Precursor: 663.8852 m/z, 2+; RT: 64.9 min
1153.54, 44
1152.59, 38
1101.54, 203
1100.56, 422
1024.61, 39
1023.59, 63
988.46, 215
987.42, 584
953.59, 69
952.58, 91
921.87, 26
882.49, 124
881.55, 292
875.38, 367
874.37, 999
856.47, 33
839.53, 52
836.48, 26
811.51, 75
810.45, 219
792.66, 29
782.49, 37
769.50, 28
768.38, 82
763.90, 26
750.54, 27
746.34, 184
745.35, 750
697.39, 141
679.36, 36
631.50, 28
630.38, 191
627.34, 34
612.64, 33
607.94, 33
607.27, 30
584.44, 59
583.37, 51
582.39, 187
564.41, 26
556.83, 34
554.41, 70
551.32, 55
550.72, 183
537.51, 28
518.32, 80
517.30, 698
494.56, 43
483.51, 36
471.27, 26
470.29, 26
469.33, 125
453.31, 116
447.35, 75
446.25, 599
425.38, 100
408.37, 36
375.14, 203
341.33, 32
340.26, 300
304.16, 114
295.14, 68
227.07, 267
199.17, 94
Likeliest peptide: LLLLEDIAAAER
Confidence: very high
Mods: none
Formula: C59H103N15O19
Bonds covered: 11 of 11
Protein's organism: Trypanosoma cruzi
Annotated peaks: a2 (199.17); b2 (227.07); y2 (304.16); b3 (340.26); y3 (375.14); a4 (425.38); y4 (446.25); y4 13C (447.35); b4 (453.31); y5 (517.30); y5 13C (518.32); y10++ (550.72); a5 (554.41); b5-H2O (564.41); b5 (582.39); b5 13C (583.37); y11++ (607.27); y6 (630.38); y6 13C (631.50); b6-H2O (679.36); b6 (697.39); y7 (745.35); y7 13C (746.34); a7 (782.49); b7 (810.45); b7 13C (811.51); y8-H2O (856.47); y8 (874.37); y8 13C (875.38); b8 (881.55); b8 13C (882.49); b9 (952.58); b9 13C (953.59); y9 (987.42); y9 13C (988.46); b10 (1023.59); b10 13C (1024.61); y10 (1100.56); y10 13C (1101.54); b11 (1152.59)

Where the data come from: Material from Trypanosoma cruzi Dm28c was analysed. Sample conditions: strain: Dm28c; treatment: pull-down bait TcSub2. Digestion of the proteins employed trypsin. Measurements were performed with LTQ Orbitrap XL ETD as the instrument. Fragment m/z values are accurate only to about 0.5.